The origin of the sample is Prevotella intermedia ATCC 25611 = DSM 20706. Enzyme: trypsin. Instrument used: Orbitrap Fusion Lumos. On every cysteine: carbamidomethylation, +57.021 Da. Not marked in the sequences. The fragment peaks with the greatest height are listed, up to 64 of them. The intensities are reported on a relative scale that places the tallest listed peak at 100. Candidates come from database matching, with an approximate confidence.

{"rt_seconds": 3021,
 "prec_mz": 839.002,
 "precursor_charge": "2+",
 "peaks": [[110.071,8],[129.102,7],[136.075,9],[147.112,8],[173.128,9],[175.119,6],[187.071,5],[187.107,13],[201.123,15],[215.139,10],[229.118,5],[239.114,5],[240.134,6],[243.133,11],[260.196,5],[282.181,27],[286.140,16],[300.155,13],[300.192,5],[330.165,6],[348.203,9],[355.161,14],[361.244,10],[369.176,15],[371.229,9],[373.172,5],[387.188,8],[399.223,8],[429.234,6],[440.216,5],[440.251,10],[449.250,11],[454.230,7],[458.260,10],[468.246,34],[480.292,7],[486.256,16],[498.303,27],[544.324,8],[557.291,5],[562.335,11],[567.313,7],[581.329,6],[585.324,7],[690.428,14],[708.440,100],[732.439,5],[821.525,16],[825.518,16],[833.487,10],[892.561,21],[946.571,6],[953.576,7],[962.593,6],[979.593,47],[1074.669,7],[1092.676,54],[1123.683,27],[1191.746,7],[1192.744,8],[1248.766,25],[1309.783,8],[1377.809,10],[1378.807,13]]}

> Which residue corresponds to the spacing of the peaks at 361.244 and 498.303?
The residue mass of histidine (H) is 137.059, which matches the gap of 137.059.

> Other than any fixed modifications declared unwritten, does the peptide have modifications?
No, nothing to report.

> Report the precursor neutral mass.
Computed: 1675.989 Da. Method: (m/z − 1.00728) × 2.

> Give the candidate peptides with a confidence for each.
1. VSIEGVLSAIPLHTLK [0.99]

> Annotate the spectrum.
{"147.11": "y1 +K", "260.20": "y2 +L", "361.24": "y3 +T", "498.30": "y4 +H", "708.44": "y6 +PL", "821.53": "y7 +I", "892.56": "y8 +A", "979.59": "y9 +S", "1092.68": "y10 +L", "1191.75": "y11 +V", "1248.77": "y12 +G", "1377.81": "y13 +E", "187.11": "b2 +VS", "300.19": "b3 +I", "429.23": "b4 +E", "486.26": "b5 +G", "585.32": "b6 +V", "129.10": "y1-H2O", "480.29": "y4-H2O", "690.43": "y6-H2O", "1074.67": "y10-H2O", "282.18": "b3-H2O", "468.25": "b5-H2O", "567.31": "b6-H2O", "458.26": "a5", "173.13": "int. SI-CO", "187.07": "int. EG", "201.12": "int. SI", "215.14": "int. TL", "239.11": "int. HT", "243.13": "int. IE", "286.14": "int. EGV", "300.16": "int. IEG", "330.17": "int. SIE", "348.20": "int. PLH", "371.23": "int. VLSA", "387.19": "int. SIEG", "399.22": "int. IEGV", "449.25": "int. PLHT", "562.34": "int. PLHTL", "110.07": "immonium H", "1192.74": "y11 iso1", "1378.81": "y13 iso1"}